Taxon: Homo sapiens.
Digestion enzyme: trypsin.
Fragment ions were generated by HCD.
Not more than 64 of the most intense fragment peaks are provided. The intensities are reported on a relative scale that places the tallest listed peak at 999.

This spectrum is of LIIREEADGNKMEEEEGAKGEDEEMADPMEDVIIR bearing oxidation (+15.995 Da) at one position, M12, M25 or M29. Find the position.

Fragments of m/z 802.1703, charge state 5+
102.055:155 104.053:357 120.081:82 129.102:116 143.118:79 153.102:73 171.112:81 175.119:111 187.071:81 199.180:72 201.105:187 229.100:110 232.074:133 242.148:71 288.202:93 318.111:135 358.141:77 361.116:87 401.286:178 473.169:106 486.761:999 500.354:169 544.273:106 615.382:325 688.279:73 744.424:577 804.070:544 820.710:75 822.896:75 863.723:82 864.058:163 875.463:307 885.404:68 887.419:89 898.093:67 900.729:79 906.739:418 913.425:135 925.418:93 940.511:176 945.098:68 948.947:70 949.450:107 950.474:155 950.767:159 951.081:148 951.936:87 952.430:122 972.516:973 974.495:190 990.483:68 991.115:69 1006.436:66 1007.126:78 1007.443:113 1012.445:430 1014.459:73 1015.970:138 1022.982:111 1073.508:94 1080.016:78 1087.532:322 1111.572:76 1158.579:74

M12 carries the modification: LIIREEADGNKM(+15.99)EEEEGAKGEDEEMADPMEDVIIR. M12 accounts for b15²⁺ at 887.419, b24³⁺ at 906.739 and b18²⁺ at 1015.970, which M25 cannot do. The evidence from y8²⁺ at 486.761, y8 at 972.516 and b27³⁺ at 1012.445 fits M12 and not M29.

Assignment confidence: 99%
Annotation:
102.06 → immonium E
104.05 → immonium M
175.12 → y1
187.07 → internal AD
199.18 → a2
201.11 → internal PM-CO
229.10 → internal PM
288.20 → y2
318.11 → internal MAD
358.14 → internal PME
401.29 → y3
473.17 → internal DPME
486.76 → y8²⁺
500.35 → y4
544.27 → y9²⁺
615.38 → y5
744.42 → y6
820.71 → b22³⁺
822.90 → b14²⁺
863.72 → b23³⁺
864.06 → b23³⁺+i
875.46 → y7
887.42 → b15²⁺
906.74 → b24³⁺
940.51 → b8
951.94 → b16²⁺
952.43 → b16²⁺+i
972.52 → y8
1012.45 → b27³⁺
1015.97 → b18²⁺
1080.02 → b19²⁺
1111.57 → b10
1158.58 → y10